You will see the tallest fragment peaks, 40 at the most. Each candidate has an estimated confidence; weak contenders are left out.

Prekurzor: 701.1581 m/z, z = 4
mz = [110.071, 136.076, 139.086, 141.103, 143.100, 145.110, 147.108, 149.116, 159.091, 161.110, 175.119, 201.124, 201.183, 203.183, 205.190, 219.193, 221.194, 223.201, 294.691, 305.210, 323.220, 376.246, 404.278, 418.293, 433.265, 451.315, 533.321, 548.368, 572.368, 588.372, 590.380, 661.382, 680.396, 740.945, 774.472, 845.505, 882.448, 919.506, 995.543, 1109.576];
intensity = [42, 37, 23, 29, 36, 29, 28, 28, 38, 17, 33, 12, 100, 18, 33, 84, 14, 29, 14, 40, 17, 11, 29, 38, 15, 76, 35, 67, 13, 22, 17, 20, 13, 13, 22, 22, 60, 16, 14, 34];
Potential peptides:
* [iTRAQ8plex]-IDFSDINVLGDINTK[iTRAQ8plex]PK[iTRAQ8plex] (0.99)
Molecular formula: C105[13C]21H209N30[15N]3O37
Calculated mass: 2800.6103 Da
Mass error: -2.5 ppm
Cleavages seen: 9 of 16
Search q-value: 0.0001
Source protein: Solute carrier family 12 member 2-like (A0A3Q1ERY4)
Species: Acanthochromis polyacanthus
Precursor neutral mass: 2800.603 Da
Residues the ladder does not order: S4-D5, V8-L9, G10-K15
Labelled peaks:
m/z 451.315: y1 +K[iTRAQ8plex]
m/z 548.368: y2 +P
m/z 740.945: y8++
m/z 418.293: b1 +[iTRAQ8plex]-I
m/z 533.321: b2 +D
m/z 680.396: b3 +F
m/z 882.448: b5 +SD
m/z 995.543: b6 +I
m/z 1109.576: b7 +N
m/z 305.210: intact tag

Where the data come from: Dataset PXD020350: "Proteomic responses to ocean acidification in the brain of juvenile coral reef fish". This one is from Acanthochromis polyacanthus. Sample conditions: material: whole brain; time: juvenile, 5 weeks old; extract: protein, tryptic peptides, SCX fractionated; mixed channels: control and elevated CO2 (short-term, long-term, inter-generational) for sensitive and tolerant parental phenotypes. Proteolytic enzyme: trypsin. Acquired on Q Exactive HF.